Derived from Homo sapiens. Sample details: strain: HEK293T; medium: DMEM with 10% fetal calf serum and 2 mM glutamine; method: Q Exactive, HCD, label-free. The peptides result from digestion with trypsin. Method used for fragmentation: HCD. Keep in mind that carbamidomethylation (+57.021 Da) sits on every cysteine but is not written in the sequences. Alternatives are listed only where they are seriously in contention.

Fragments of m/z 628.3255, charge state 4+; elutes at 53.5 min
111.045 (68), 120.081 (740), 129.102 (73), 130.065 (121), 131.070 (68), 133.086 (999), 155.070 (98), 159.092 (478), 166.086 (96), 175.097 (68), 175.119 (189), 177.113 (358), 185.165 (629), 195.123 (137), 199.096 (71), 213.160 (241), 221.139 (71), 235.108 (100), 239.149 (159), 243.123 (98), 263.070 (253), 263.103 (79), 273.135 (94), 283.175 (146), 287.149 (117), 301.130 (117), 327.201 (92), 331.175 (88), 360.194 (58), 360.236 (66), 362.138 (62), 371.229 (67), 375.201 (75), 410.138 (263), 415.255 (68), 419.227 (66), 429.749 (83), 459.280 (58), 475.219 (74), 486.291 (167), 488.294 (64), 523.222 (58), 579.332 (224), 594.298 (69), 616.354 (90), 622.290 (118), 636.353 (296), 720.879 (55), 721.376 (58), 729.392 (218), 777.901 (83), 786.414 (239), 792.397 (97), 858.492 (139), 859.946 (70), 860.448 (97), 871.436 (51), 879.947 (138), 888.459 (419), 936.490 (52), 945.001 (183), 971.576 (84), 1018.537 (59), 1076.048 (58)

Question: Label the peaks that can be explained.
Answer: 120.08 = F immonium; 159.09 = W immonium; 175.12 = y1; 185.17 = a2; 213.16 = b2; 235.11 = internal DF-CO; 263.07 = internal M(+15.99)D; 263.10 = internal DF; 273.14 = internal NW-CO; 301.13 = internal NW; 360.19 = b3; 360.24 = y3; 362.14 = internal VM(+15.99)D; 410.14 = internal M(+15.99)DF; 429.75 = y7++; 475.22 = b4; 486.29 = y8++; 488.29 = y4; 523.22 = internal M(+15.99)DFL; 579.33 = y9++; 594.30 = a5; 616.35 = y5; 622.29 = b5; 636.35 = y10++; 720.88 = y11-NH3++; 721.38 = y11-NH3++ iso1; 729.39 = y11++; 777.90 = y12-NH3++; 786.41 = y12++; 792.40 = b7; 858.49 = y7; 859.95 = y13++; 860.45 = y13++ iso1; 879.95 = y14-NH3++; 888.46 = y14++; 936.49 = y15-NH3++; 945.00 = y15++; 971.58 = y8; 1018.54 = y16++

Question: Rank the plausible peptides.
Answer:
1. IVM(+15.99)DFLGFNWNWINKQQGKR (confidence 99%)

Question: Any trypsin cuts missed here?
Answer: Missed after K15 and K19; count 2.

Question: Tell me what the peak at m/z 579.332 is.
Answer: Peak m/z 579.332 -> y9++: the last 9 residues (WINKQQGKR), charge 2+.

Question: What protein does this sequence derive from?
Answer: Hypoxia-inducible factor 1-alpha inhibitor (HIF1AN, Q9NWT6), residues 158 to 177.